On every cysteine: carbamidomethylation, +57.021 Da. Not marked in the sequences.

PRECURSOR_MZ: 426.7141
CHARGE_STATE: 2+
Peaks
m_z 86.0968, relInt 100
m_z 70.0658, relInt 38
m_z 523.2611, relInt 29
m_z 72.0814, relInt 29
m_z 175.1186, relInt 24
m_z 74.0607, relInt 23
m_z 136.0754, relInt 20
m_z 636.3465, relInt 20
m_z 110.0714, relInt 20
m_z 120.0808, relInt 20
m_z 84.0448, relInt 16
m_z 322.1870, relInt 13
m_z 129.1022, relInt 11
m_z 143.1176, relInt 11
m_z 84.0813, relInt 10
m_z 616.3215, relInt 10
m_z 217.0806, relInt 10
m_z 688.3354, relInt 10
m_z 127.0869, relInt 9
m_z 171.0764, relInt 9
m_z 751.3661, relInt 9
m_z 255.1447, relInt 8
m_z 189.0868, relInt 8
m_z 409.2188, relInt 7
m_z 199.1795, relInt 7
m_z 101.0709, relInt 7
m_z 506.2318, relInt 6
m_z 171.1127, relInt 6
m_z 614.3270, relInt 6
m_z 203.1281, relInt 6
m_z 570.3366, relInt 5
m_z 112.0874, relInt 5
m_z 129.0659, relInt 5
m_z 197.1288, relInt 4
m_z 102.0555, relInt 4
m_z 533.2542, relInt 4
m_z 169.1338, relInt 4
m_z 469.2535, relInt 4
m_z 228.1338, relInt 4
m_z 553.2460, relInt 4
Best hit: ESLNFSR
Assignment confidence: 0.35
Close rivals: TDINAYR (0.25)
Precursor neutral mass: 851.414 Da
Assignments, assuming the first: 84.0448 imm E-H2O, 86.0968 imm L/I, 102.0555 a(1), 112.0874 imm R-NH3, 120.0808 imm F, 175.1186 y(1), 189.0868 a(2), 217.0806 b(2), 228.1338 LN internal, 409.2188 y(3), 506.2318 y(4)-NH3, 523.2611 y(4), 636.3465 y(5)

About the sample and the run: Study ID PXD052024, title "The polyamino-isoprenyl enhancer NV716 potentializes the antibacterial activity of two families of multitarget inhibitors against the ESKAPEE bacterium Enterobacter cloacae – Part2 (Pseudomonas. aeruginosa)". Material from Pseudomonas aeruginosa BWHPSA046 was analysed. Sample conditions: strain: PAO1; material: total cell lysate; extract: streptavidin enrichment of desthiobiotin-clicked proteins. Digestion was done with trypsin. Data were collected on Q Exactive Plus. Where isotope peaks gave a fragment's charge, it was converted to its singly charged m/z.